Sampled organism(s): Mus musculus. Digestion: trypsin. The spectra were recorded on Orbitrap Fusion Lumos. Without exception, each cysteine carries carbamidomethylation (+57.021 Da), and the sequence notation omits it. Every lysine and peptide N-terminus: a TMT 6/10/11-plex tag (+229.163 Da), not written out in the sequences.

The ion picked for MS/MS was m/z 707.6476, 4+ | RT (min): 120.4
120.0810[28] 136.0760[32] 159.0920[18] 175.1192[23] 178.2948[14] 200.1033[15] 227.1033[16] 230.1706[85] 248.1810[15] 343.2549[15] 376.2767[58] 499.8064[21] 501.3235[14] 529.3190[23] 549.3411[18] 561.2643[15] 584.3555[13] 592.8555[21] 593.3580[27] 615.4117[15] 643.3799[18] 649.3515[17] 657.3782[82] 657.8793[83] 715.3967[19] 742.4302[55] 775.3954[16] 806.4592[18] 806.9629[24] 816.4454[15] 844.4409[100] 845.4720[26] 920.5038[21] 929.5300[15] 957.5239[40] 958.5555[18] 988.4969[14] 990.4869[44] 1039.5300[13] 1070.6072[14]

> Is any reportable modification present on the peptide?
No.

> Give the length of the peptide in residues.
Residues: 21.

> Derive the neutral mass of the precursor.
It is 2826.561 Da, since (m/z − 1.00728) × 4 gives that value.

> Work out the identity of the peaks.
y1 +R = 175.1192 | y4 +EQE = 561.2643 | y6 +TL = 775.3954 | y8 +SQ = 990.4869 | b5(2+) = 499.8064 | b6(2+) +V = 549.3411 | b7(2+) +S = 592.8555 | b8(2+) +E = 657.3782 | b10(2+) +VA = 742.4302 | b11(2+) +Q = 806.4592 | whole tag = 230.1706 | b7(2+) M+1 = 593.3580 | b8(2+) M+1 = 657.8793 | b11(2+) M+1 = 806.9629

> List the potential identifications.
EKPGQVSEVAQLISQTLEQER, probability 0.99

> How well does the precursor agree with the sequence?
The error is +4.2 ppm relative to the theoretical m/z of 707.6446.

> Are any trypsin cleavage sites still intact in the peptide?
There are none.